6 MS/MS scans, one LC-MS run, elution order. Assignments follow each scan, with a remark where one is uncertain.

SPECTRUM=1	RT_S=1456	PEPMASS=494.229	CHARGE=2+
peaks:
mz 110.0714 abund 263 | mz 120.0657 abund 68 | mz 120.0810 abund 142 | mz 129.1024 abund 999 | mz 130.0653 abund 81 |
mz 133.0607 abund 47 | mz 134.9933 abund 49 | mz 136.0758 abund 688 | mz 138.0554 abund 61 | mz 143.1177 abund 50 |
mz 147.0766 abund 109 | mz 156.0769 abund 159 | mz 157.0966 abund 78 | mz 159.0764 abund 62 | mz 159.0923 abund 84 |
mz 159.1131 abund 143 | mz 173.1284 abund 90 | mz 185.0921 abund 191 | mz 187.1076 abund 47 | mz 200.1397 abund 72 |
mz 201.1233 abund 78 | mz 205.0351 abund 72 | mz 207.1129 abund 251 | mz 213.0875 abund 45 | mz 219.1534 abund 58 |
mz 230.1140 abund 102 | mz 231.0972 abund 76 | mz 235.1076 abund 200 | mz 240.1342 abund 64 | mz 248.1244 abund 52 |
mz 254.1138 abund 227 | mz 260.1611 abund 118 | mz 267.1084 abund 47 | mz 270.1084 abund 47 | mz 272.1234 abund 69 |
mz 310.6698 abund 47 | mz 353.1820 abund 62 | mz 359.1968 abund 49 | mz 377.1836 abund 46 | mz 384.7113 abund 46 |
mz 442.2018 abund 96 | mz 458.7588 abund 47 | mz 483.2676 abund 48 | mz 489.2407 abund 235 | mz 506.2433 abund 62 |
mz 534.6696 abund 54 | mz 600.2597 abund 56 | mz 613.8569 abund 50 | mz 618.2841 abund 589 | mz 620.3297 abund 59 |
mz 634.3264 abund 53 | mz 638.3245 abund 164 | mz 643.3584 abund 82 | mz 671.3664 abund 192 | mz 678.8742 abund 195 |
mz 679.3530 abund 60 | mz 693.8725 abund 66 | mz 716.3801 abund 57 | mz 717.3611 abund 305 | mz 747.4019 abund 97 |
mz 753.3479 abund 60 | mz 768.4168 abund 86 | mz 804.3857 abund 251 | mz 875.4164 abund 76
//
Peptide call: YADPVSAQH, probability 0.70
Explained peaks: {"156.0769": "y1 +H", "442.2018": "y4 +SAQ", "638.3245": "y6 +PV", "753.3479": "y7 +D", "377.1836": "y7 2+", "235.1076": "b2 +YA", "267.1084": "y2-NH3", "207.1129": "a2", "110.0714": "immonium H", "136.0758": "immonium Y"}

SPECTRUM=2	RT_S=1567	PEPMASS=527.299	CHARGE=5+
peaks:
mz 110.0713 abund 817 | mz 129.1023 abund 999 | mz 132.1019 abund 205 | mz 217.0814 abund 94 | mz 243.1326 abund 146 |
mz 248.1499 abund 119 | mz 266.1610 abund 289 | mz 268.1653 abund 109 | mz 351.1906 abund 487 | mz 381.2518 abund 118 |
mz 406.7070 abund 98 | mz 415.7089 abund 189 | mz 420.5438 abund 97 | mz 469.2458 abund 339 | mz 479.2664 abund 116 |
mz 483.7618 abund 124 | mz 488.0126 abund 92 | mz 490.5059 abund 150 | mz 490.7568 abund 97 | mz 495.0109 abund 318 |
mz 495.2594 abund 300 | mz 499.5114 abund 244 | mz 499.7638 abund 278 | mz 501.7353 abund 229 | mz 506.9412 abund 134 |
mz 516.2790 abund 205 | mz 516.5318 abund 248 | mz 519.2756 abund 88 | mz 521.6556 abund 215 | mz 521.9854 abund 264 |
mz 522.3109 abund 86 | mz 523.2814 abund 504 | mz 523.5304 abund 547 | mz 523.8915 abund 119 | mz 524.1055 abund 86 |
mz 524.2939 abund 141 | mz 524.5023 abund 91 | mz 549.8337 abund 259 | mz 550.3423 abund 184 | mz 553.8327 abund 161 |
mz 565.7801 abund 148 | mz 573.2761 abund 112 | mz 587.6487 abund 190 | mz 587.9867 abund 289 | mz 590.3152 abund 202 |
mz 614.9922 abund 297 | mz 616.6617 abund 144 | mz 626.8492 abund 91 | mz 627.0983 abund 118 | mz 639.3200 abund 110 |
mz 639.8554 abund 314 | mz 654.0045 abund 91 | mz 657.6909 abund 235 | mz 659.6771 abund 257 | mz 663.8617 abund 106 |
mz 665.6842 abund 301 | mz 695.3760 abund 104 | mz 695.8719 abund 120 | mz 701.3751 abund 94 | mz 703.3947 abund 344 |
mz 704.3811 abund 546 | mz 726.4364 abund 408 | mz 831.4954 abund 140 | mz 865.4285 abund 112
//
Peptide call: KNSQKIDRLDGAHAPELTKKVQR, probability 0.60
Explained peaks: {"549.8337": "y9 2+", "663.8617": "b12 2+", "587.6487": "b16 3+", "523.8915": "prec-NH3 5+", "110.0713": "immonium H", "587.9867": "b16 3+ isotope"}

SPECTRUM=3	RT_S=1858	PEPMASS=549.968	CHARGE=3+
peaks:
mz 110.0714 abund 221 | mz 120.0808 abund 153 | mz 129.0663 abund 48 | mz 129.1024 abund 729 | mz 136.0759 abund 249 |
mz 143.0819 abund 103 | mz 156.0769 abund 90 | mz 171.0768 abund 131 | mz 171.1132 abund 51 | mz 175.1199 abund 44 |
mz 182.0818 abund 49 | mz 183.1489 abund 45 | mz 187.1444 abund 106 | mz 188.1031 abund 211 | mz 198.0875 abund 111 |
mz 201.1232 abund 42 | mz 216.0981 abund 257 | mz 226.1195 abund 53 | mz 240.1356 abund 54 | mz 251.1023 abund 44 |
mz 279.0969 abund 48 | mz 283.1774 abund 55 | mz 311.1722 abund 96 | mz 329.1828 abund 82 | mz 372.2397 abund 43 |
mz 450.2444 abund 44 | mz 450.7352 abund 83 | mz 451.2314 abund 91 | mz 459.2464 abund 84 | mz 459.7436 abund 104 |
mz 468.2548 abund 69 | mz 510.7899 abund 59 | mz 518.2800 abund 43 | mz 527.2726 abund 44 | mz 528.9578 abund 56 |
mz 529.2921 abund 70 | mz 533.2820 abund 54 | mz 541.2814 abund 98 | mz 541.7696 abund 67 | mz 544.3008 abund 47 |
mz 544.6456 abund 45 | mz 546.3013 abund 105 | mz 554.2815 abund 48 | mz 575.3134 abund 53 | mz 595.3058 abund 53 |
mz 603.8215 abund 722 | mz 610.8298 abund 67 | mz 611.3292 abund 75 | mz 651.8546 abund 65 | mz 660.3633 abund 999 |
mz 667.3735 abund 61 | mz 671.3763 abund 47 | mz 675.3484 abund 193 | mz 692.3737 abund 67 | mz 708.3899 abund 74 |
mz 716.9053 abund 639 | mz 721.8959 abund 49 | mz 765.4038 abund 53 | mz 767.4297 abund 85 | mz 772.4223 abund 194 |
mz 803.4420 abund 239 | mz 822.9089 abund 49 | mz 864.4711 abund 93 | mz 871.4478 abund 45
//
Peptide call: NTLLGERPVQHREV, probability 0.98
Explained peaks: {"864.4711": "y7", "510.7899": "y8 2+ +R", "575.3134": "y9 2+ +E", "603.8215": "y10 2+ +G", "660.3633": "y11 2+ +L", "716.9053": "y12 2+ +L", "216.0981": "b2 +NT", "329.1828": "b3 +L", "595.3058": "y10-NH3 2+", "651.8546": "y11-NH3 2+", "708.3899": "y12-NH3 2+", "198.0875": "b2-H2O", "311.1722": "b3-H2O", "546.3013": "b10-NH3 2+", "188.1031": "a2", "544.3008": "prec-NH3 3+", "171.1132": "internal-LG", "110.0714": "immonium H"}

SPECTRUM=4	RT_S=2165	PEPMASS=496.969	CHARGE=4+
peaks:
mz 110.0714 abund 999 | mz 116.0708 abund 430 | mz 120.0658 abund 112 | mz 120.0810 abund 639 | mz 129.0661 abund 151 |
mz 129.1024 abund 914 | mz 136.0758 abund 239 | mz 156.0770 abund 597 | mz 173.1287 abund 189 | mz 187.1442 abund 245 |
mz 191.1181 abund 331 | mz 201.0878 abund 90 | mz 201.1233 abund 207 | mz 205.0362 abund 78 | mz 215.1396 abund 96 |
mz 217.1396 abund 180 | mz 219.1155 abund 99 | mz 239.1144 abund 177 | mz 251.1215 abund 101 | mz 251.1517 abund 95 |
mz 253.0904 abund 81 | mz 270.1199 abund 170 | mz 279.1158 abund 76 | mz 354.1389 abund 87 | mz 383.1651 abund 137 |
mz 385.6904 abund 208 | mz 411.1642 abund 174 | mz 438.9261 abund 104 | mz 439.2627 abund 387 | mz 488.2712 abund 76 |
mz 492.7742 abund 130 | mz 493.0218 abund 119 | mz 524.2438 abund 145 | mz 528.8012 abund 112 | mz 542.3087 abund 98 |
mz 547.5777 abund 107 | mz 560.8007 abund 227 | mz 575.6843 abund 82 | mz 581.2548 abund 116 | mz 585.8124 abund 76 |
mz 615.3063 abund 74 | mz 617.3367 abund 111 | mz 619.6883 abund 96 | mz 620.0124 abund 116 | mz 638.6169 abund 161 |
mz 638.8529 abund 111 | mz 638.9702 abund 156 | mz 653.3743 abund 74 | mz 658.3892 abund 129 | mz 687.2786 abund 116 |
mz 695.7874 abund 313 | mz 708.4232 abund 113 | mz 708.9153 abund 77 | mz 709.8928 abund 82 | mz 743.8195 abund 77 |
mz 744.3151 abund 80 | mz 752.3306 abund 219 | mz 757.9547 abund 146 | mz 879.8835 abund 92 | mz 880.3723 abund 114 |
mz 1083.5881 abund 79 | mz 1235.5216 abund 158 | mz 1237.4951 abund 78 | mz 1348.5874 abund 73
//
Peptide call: AGDTHLGGEDFDNRMVNH, probability 0.99
Explained peaks: {"156.0770": "y1 +H", "270.1199": "y2 +N", "385.6904": "y6 2+", "383.1651": "y9 3+ +DFD", "695.7874": "y12 2+ +GGE", "752.3306": "y13 2+ +L", "547.5777": "y14 3+ +H", "581.2548": "y15 3+ +T", "638.6169": "y17 3+ +GD", "129.0661": "b2 +AG", "253.0904": "y2-NH3", "687.2786": "y12-NH3 2+", "743.8195": "y13-NH3 2+", "354.1389": "internal-DTH", "411.1642": "internal-GDTH", "110.0714": "immonium H", "120.0810": "immonium F", "744.3151": "y13-NH3 2+ isotope"}

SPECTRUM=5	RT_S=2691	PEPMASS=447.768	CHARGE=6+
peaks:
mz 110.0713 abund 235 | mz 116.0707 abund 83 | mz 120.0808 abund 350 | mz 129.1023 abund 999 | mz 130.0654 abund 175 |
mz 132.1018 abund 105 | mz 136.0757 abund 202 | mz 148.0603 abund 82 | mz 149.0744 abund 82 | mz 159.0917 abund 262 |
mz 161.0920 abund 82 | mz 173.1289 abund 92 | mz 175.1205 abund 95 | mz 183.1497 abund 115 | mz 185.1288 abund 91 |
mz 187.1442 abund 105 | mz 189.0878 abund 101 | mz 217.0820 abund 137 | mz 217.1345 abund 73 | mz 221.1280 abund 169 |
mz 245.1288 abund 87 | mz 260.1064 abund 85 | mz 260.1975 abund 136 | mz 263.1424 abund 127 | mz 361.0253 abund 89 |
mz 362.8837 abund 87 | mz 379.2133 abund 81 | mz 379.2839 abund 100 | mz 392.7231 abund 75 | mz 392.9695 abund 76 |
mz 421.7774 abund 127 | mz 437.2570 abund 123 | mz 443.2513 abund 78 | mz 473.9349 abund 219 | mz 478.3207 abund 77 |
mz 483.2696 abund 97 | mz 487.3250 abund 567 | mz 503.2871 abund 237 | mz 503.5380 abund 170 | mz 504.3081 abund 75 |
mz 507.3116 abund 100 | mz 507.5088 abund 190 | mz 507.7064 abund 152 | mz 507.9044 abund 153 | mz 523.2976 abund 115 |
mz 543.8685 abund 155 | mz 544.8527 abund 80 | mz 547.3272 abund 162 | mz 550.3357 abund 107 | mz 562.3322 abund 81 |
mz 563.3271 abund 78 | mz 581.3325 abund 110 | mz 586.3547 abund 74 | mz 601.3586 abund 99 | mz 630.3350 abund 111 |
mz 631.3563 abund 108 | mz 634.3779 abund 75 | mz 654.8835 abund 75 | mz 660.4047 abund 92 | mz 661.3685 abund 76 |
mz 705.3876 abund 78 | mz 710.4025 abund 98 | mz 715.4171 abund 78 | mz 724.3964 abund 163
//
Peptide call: MQTFLKGKRVGYWLSEKKIKKL, probability 0.90
Explained peaks: {"132.1018": "y1 +L", "260.1975": "y2 +K", "379.2839": "y6 2+", "487.3250": "y8 2+ +SE", "543.8685": "y9 2+ +L", "260.1064": "b2 +MQ", "705.3876": "b12 2+", "478.3207": "y8-H2O 2+", "120.0808": "immonium F", "136.0757": "immonium Y", "159.0917": "immonium W"}

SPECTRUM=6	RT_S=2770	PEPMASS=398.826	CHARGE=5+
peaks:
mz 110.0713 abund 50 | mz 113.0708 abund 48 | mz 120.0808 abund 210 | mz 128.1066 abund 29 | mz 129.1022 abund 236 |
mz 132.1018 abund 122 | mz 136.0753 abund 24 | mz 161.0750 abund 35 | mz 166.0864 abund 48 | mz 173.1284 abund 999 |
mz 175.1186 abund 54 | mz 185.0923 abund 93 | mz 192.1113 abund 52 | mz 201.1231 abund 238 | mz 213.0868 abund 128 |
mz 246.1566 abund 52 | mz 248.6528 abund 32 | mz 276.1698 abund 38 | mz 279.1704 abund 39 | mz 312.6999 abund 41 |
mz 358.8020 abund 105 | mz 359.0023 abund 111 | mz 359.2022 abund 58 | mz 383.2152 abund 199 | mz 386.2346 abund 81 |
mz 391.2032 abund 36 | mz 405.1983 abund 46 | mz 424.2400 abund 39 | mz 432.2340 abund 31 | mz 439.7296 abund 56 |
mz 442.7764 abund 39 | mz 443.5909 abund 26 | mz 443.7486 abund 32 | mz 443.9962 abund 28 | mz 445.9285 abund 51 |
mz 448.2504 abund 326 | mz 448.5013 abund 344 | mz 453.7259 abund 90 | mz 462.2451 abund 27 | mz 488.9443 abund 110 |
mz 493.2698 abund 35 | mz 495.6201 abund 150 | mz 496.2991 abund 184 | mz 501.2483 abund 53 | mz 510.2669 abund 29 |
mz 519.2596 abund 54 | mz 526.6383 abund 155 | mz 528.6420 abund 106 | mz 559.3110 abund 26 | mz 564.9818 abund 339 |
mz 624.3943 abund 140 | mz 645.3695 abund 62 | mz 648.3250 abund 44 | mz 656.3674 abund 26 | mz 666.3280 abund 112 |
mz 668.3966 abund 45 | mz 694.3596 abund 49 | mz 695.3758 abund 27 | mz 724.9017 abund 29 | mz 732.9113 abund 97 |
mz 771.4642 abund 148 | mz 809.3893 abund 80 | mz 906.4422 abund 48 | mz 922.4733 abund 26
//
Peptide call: SLPDLEGRTHIFKIHAR, probability 0.99
Explained peaks: {"175.1186": "y1 +R", "246.1566": "y2 +A", "383.2152": "y3 +H", "192.1113": "y3 2+", "496.2991": "y4 +I", "248.6528": "y4 2+", "624.3943": "y5 +K", "312.6999": "y5 2+", "771.4642": "y6 +F", "386.2346": "y6 2+", "442.7764": "y7 2+ +I", "668.3966": "y11 2+", "445.9285": "y11 3+", "732.9113": "y12 2+ +E", "488.9443": "y12 3+", "526.6383": "y13 3+ +L", "564.9818": "y14 3+ +D", "358.8020": "y15 5+ +P", "201.1231": "b2 +SL", "173.1284": "a2", "185.0923": "internal-PD-CO", "213.0868": "internal-PD", "276.1698": "internal-FK", "110.0713": "immonium H", "120.0808": "immonium F", "359.0023": "y15 5+ isotope", "359.2022": "y15 5+ 2nd isotope"}

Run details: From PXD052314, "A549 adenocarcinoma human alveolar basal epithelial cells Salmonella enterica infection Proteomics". Species in the dataset: Escherichia coli and Homo sapiens. The samples were not digested with a protease. Measured on Orbitrap Exploris 480 (HCD).